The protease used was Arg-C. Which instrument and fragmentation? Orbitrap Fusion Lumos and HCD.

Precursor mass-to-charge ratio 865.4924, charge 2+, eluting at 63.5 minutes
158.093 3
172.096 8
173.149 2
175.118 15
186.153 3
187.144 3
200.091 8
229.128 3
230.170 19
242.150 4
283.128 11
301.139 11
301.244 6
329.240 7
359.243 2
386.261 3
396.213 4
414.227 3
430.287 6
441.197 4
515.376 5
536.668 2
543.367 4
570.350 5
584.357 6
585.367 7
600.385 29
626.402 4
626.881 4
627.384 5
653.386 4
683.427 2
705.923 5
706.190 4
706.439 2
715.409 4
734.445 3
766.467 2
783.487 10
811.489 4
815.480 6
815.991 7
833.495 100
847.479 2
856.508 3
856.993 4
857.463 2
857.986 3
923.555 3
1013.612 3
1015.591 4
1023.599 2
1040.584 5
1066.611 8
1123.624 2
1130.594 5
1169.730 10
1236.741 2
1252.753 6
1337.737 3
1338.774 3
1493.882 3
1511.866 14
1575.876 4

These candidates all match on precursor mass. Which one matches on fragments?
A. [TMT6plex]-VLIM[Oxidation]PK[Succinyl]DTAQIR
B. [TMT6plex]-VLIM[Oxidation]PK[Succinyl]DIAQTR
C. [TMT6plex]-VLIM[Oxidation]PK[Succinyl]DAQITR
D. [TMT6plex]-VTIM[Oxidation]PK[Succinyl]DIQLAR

D
Matched b and y ion counts: 2 for A, 2 for B, 2 for C and 9 for D.

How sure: very likely
Labelled peaks: 833.495 = precursor-CH4SO++; 600.385 = y_5; 230.170 = cleaved tag; 175.118 = y_1; 329.240 = b_1; 301.244 = a_1; 430.287 = b_2; 515.376 = a_3; 1130.594 = b_7; 1040.584 = y_8; 856.993 = precursor-NH3++; 543.367 = b_3; 715.409 = y_6; 441.197 = internal-PK[Succinyl]D; 1337.737 = y_11-CH4SO; 158.093 = y_1-NH3; 229.128 = y_2-NH3; 359.243 = y_3